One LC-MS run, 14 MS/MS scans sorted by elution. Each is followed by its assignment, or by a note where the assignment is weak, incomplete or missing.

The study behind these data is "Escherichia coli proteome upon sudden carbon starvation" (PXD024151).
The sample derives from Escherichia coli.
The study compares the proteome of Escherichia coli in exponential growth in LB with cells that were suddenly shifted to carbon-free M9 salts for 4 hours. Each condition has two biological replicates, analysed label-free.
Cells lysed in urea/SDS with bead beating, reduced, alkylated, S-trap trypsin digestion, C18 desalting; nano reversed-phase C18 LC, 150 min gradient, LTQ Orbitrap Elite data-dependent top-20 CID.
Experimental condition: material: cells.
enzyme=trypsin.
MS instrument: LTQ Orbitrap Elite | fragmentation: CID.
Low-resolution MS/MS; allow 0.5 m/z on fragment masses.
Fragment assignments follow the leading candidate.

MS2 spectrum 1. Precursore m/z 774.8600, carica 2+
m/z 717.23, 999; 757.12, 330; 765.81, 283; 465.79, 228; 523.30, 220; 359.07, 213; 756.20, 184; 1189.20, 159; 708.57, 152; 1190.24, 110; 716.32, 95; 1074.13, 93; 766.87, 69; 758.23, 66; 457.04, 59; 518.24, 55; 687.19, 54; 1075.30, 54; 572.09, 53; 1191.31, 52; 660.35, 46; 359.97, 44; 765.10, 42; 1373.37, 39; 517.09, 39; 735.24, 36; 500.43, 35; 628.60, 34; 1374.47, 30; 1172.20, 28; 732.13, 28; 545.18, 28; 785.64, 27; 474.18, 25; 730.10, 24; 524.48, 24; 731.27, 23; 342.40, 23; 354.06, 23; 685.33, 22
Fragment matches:
y3: 359.07
y4: 474.18
y5: 545.18
y8^2: 465.79
y9^2: 523.30
y13^2: 717.23
b10: 1074.13
b11: 1189.20
b13: 1373.37
b11-NH3: 1172.20
precursor-H2O^2: 765.10
b10 isotope: 1075.30
b11 isotope: 1190.24
b13 isotope: 1374.47
Proposed peptide: DNGTDDQTRADIAR picked at isotope +1
Reliability: 0.95
Modifications: none
Theoretical neutral mass: 1546.6972 Da
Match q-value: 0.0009
Protein match: tRNA N6-adenosine threonylcarbamoyltransferase (tsaD, Q8XBK3)

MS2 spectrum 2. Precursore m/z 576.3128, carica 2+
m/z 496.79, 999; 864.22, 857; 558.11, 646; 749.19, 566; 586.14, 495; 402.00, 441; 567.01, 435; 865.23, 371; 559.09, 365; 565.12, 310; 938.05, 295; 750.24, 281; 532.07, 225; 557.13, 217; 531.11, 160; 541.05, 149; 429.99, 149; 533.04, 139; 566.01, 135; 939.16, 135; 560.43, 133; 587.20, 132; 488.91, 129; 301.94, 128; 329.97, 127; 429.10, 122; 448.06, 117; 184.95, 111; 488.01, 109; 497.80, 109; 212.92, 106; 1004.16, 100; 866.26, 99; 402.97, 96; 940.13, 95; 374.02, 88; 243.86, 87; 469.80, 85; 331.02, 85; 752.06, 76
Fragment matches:
y3: 331.02
y6: 586.14
y7: 749.19
y8: 864.22
y9^2: 496.79
y10^2: 532.07
b5: 565.12
b10: 1004.16
a4: 374.02
b4 or y4: 402.00
precursor-H2O^2: 567.01
b5 isotope: 566.01
y6 isotope: 587.20
y7 isotope: 750.24
y8 isotope: 865.23
Proposed peptide: SAKDYPSALAK picked at isotope +1
Reliability: 0.99
Modifications: none
Theoretical neutral mass: 1149.6030 Da
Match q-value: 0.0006
Protein match: Regulatory protein AsnC (asnC, P0ACI8)

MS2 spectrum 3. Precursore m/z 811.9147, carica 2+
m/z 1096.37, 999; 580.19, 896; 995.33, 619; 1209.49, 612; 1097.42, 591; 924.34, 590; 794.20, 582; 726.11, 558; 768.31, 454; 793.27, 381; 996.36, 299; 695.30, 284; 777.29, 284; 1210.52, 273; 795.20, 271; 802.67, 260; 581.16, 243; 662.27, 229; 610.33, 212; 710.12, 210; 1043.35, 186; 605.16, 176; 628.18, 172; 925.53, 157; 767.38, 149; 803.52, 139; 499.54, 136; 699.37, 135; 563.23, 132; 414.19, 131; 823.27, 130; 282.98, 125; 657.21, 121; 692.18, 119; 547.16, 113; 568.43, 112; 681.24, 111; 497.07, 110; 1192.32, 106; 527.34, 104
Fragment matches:
y5: 580.19
y6: 695.30
y7: 823.27
y8: 924.34
y9: 995.33
y10: 1096.37
y11: 1209.49
y11^2: 605.16
y12^2: 662.27
y14^2: 726.11
b5: 414.19
b7: 628.18
b8: 699.37
b11: 1043.35
y5-NH3: 563.23
b4-H2O: 282.98
b7-H2O: 610.33
b8-H2O: 681.24
precursor-H2O^2: 802.67
y5 isotope: 581.16
y8 isotope: 925.53
y9 isotope: 996.36
y10 isotope: 1097.42
y11 isotope: 1210.52
Proposed peptide: GDGAILTATQN[Deamidated]GYGKR
Reliability: 0.98
Modifications: deamidation on N11
Theoretical neutral mass: 1621.8060 Da
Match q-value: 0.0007
Protein match: DNA gyrase subunit A (gyrA, P0AES4)

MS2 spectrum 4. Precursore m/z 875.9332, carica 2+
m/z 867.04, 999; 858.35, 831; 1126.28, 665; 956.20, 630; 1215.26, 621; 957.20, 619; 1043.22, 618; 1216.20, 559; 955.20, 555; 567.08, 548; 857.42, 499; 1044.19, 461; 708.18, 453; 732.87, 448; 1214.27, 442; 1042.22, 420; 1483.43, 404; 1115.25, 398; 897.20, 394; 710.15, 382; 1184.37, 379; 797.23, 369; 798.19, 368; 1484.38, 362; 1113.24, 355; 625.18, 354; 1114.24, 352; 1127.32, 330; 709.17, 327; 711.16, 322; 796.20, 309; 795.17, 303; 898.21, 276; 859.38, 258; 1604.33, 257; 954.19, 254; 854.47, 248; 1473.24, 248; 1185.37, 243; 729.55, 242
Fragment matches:
y5: 567.08
y8: 897.20
y10: 1126.28
y13: 1483.43
b5: 625.18
b7: 854.47
b10: 1184.37
b6-H2O: 708.18
precursor-H2O^2: 867.04
y8 isotope: 898.21
y10 isotope: 1127.32
b10 isotope: 1185.37
y13 isotope: 1484.38
Proposed peptide: [Delta:H(2)C(2)]-LKDLETQSQDGTFDK
Reliability: 0.35
Runners-up: something else, probability 0.65

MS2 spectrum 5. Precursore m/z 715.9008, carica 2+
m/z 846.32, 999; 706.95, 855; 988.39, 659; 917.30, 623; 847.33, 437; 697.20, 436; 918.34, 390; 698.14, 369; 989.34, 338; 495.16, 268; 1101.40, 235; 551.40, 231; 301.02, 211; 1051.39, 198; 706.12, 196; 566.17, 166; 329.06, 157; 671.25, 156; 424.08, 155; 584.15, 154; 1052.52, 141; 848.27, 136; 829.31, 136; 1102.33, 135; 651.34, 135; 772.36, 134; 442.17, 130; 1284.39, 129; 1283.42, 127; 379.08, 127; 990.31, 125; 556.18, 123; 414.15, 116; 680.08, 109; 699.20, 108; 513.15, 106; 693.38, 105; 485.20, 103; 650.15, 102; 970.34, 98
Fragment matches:
y3: 379.08
y5: 650.15
y7: 846.32
y8: 917.30
y9: 988.39
y10: 1101.40
y10^2: 551.40
b4: 329.06
b5: 442.17
b6: 513.15
b7: 584.15
b11: 1051.39
b13: 1283.42
y7-NH3: 829.31
y9-H2O: 970.34
b5-H2O: 424.08
b6-H2O: 495.16
b7-H2O: 566.17
a4: 301.02
a5: 414.15
a6: 485.20
a7: 556.18
precursor-H2O^2: 706.12
y7 isotope: 847.33
y8 isotope: 918.34
y9 isotope: 989.34
b11 isotope: 1052.52
y10 isotope: 1102.33
b13 isotope: 1284.39
Proposed peptide: TGGILAAPVRDTMK picked at isotope +1
Reliability: 0.99
Modifications: none
Theoretical neutral mass: 1428.7759 Da
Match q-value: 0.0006
Protein match: 2-C-methyl-D-erythritol 4-phosphate cytidylyltransferase (ispD, Q8X7Y4)

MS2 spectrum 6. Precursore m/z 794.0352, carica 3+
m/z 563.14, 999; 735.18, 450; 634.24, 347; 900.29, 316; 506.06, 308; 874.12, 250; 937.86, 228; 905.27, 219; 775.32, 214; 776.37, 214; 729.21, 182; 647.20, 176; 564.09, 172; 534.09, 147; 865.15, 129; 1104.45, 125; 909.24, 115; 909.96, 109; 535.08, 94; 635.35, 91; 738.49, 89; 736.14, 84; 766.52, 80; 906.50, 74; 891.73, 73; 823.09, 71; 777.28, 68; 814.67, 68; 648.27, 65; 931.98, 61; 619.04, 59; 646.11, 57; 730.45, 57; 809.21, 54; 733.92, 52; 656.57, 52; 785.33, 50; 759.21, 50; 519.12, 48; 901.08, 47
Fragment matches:
y4: 506.06
y5: 563.14
y6: 634.24
y7: 735.18
y9: 905.27
y20^2: 1104.45
b6: 519.12
b12^2: 656.57
b13^2: 738.49
b14^2: 766.52
b15^2: 823.09
b16^2: 874.12
b17^2: 909.24
b18^2: 937.86
b17-H2O^2: 900.29
y13^2 or b13-H2O^2: 729.21
y5 isotope: 564.09
y6 isotope: 635.35
y7 isotope: 736.14
Proposed peptide: TASSGDYNKN[Ammonia-loss]QYYGITAGPAYR
Reliability: 0.15
Runners-up: TASSGDYN[Ammonia-loss]KNQYYGITAGPAYR, probability 0.15; something else, probability 0.70
The site of the modification is ambiguous.

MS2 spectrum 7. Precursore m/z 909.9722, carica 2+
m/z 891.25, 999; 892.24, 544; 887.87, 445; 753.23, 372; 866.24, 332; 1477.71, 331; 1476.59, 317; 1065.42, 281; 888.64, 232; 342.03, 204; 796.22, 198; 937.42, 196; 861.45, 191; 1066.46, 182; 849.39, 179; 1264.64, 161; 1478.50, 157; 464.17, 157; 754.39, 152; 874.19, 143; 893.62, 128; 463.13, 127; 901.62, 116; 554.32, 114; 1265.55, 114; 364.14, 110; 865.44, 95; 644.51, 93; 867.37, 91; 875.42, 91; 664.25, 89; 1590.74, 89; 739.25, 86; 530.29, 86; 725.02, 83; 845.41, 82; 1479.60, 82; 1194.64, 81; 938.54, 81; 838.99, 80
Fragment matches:
y7: 866.24
y8: 937.42
y11: 1264.64
y13: 1476.59
y13^2: 739.25
y14: 1590.74
y14^2: 796.22
b3: 342.03
b5: 554.32
y7-NH3: 849.39
y6 or b7: 753.23
y9 or b10: 1065.42
y7 isotope: 867.37
y8 isotope: 938.54
y11 isotope: 1265.55
y13 isotope: 1477.71
Proposed peptide: VKNPDAQQAIFQEMAK picked at isotope +1
Reliability: 0.55
Runners-up: VKNPDAQ[Deamidated]QAIFQEMAK, probability 0.30; something else, probability 0.15
A deamidated peptide is hard to tell from a heavier isotope of the unmodified one.
Protein match: ATP-dependent RNA helicase HrpA (hrpA, P43329)

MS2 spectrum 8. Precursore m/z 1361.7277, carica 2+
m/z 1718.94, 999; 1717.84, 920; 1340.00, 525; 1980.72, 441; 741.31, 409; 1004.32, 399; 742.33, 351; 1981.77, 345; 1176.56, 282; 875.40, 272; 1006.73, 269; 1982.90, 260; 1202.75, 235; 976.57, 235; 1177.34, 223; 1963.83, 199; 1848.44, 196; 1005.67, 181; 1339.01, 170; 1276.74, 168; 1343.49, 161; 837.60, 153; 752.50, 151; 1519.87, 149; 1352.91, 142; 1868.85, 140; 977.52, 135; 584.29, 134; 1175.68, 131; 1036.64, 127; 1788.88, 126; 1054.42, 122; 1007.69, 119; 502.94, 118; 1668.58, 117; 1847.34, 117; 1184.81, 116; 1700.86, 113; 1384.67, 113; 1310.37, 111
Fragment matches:
y7: 741.31
y14: 1519.87
y16: 1717.84
y21^2: 1176.56
b8: 875.40
b9: 1004.32
b11: 1202.75
b15: 1668.58
b18: 1980.72
y16-NH3: 1700.86
b18-NH3: 1963.83
a9: 976.57
a13: 1384.67
y16 isotope: 1718.94
b18 isotope: 1981.77
Proposed peptide: AVAEQGYREPTPIQQQAIPAVLEGR picked at isotope +1
Reliability: 0.85
Runners-up: something else, probability 0.15
Modifications: none
Theoretical neutral mass: 2720.4246 Da
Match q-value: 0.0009
Protein match: ATP-dependent RNA helicase RhlE (rhlE, P25888)

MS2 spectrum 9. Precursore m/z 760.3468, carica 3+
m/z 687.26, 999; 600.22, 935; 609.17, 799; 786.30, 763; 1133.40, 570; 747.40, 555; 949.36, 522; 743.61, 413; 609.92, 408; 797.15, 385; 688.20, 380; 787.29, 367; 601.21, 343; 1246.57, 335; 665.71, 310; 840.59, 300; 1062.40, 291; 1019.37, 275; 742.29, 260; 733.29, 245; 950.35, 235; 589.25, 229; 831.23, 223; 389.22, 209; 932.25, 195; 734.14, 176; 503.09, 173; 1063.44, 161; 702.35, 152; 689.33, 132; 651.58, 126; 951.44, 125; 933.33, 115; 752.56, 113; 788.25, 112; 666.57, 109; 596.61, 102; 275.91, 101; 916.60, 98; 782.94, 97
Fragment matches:
y4: 503.09
y5: 600.22
y6: 687.26
y7: 786.30
y9: 1062.40
y10^2: 589.25
y16^2: 916.60
b12^2: 609.17
b14^2: 747.40
b15^2: 797.15
b16^2: 840.59
b18^2: 932.25
b16-H2O^2: 831.23
y11^2 or b13^2: 665.71
y8 or b10: 949.36
y5 isotope: 601.21
y6 isotope: 688.20
y7 isotope: 787.29
y9 isotope: 1063.44
Proposed peptide: SADSSYLAGPDDIYVSPSQIR with a calcium ion in place of two protons (+37.947 Da) (unlocalised)
Reliability: 0.40
Runners-up: something else, probability 0.60

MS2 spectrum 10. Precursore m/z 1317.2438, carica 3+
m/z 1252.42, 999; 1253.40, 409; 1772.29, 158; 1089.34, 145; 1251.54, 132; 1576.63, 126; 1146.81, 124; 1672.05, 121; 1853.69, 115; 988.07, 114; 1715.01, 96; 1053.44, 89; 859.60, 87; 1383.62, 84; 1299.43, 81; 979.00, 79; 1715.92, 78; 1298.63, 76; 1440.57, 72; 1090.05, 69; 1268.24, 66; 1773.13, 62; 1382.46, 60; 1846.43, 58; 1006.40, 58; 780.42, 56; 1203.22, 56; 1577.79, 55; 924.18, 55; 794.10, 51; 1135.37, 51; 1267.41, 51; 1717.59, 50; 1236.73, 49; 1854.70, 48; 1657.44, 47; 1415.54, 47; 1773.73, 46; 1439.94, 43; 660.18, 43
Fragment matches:
y5: 660.18
y8: 1006.40
y15^2: 924.18
y18^2: 1089.34
y19^2: 1146.81
y20^2: 1203.22
y21^2: 1267.41
y23^2: 1382.46
y24^2: 1439.94
y29^2: 1715.01
y30^2: 1772.29
y31^2: 1853.69
b7: 780.42
b12: 1415.54
b14: 1657.44
y7 or y14^2: 859.60
y16^2 or b17^2: 988.07
y17^2 or b9-H2O: 1053.44
y26-NH3^2 or y26-H2O^2: 1576.63
Proposed peptide: NQYDSGDQYNDDEIDAMQQDELARQFAQTQQQR picked at isotope +1
Reliability: 0.65
Runners-up: N[Deamidated]QYDSGDQYNDDEIDAMQQDELARQFAQTQQQR, probability 0.15; something else, probability 0.20
A deamidated peptide is hard to tell from a heavier isotope of the unmodified one.

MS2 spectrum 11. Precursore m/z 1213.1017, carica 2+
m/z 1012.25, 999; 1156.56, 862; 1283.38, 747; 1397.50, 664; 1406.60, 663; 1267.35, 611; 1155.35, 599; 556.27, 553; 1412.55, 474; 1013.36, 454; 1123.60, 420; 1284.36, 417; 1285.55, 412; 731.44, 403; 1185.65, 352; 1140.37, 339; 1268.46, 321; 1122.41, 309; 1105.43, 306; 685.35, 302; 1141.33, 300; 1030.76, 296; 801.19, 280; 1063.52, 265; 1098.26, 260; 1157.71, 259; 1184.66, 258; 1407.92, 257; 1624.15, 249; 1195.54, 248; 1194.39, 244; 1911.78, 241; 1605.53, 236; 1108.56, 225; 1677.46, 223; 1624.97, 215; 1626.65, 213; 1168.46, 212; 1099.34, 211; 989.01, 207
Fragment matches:
y7: 801.19
y10: 1098.26
y11: 1155.35
y12: 1283.38
b11: 1140.37
b14: 1412.55
b11-H2O: 1122.41
b16-NH3: 1605.53
y10 isotope: 1099.34
b11 isotope: 1141.33
y12 isotope: 1284.36
Proposed peptide: NSVLVDNGDLIQGSPLADYM[Oxidation]SAK picked at isotope +2
Reliability: 0.90
Modifications: oxidation on M20
Theoretical neutral mass: 2422.1686 Da
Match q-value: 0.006
Protein match: 2',3'-cyclic-nucleotide 2'-phosphodiesterase/3'-nucleotidase (cpdB, P08331)

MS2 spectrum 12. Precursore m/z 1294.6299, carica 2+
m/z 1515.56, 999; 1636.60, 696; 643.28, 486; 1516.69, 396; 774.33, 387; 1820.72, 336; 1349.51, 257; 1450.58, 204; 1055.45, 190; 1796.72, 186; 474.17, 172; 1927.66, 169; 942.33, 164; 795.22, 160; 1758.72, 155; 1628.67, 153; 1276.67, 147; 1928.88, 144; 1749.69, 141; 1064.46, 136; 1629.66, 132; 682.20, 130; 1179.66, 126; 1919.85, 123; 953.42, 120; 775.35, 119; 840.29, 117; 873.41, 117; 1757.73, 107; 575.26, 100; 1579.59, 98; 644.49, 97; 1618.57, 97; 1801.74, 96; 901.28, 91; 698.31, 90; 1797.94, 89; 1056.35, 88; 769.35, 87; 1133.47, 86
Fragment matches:
y6: 698.31
y17^2: 901.28
b16: 1618.57
b8-H2O: 769.35
b18-H2O: 1758.72
Proposed peptide: EMGTGLVVTELM[Oxidation]GQGVSAITGDYSR picked at isotope +1
Reliability: 0.35
Runners-up: VPAYDPEAVAEHAIGM[Oxidation]MMTLNRR, probability 0.20; something else, probability 0.45
More than one peptide fits the precursor and some of the fragments.

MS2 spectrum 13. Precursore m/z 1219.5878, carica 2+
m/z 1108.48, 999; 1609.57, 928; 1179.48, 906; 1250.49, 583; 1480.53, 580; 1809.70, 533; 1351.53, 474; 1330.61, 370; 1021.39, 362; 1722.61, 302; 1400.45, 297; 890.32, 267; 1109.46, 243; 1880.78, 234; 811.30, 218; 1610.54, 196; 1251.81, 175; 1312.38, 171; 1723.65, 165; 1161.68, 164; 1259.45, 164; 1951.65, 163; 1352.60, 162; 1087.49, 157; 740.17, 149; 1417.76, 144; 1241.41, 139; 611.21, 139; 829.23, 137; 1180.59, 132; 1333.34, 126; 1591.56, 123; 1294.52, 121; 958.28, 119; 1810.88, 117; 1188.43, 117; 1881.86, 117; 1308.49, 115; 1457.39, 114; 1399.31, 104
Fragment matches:
y8: 890.32
y9: 1021.39
y10: 1108.48
y11: 1179.48
y12: 1250.49
y13: 1351.53
y14: 1480.53
y15: 1609.57
y16: 1722.61
y17: 1809.70
y18: 1880.78
b8: 829.23
b9: 958.28
b10: 1087.49
b11: 1188.43
b12: 1259.45
b13: 1330.61
y15-H2O: 1591.56
b6-H2O: 611.21
b8-H2O: 811.30
b12-H2O: 1241.41
b13-H2O: 1312.38
b14-NH3: 1400.45
y10 isotope: 1109.46
y11 isotope: 1180.59
y13 isotope: 1352.60
y15 isotope: 1610.54
y16 isotope: 1723.65
y17 isotope: 1810.88
y18 isotope: 1881.86
Proposed peptide: TEQQAASLEETAASMEQ[Deamidated]LTATVK
Reliability: 0.90
Modifications: deamidation on Q17
Theoretical neutral mass: 2437.1530 Da
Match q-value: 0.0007
Protein match: Methyl-accepting chemotaxis protein I (tsr, P02942)

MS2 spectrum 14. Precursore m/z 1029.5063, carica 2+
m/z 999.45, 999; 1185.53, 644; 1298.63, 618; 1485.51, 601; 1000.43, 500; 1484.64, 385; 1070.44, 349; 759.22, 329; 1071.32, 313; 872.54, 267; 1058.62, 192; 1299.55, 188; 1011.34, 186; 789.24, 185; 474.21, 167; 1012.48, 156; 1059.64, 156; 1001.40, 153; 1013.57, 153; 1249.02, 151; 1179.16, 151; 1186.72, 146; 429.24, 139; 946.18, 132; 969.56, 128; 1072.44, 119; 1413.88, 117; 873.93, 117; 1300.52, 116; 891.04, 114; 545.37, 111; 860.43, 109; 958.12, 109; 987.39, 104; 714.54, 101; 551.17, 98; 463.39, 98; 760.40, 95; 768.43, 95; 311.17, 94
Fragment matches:
y7: 789.24
y9: 999.45
y10: 1070.44
y11: 1185.53
y12: 1298.63
y13: 1484.64
y15^2: 873.93
b2: 311.17
b3: 474.21
b5: 759.22
b6: 872.54
b7: 987.39
b8: 1058.62
y5-H2O: 551.17
b7-H2O: 969.56
a4: 545.37
b5 isotope: 760.40
y9 isotope: 1000.43
b8 isotope: 1059.64
y11 isotope: 1186.72
y12 isotope: 1299.55
Proposed peptide: YFYVWLDAPIGYMGSFK picked at isotope +1
Reliability: 0.99
Modifications: none
Theoretical neutral mass: 2055.9805 Da
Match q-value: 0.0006
Protein match: Methionine--tRNA ligase (metG, Q8X7E7)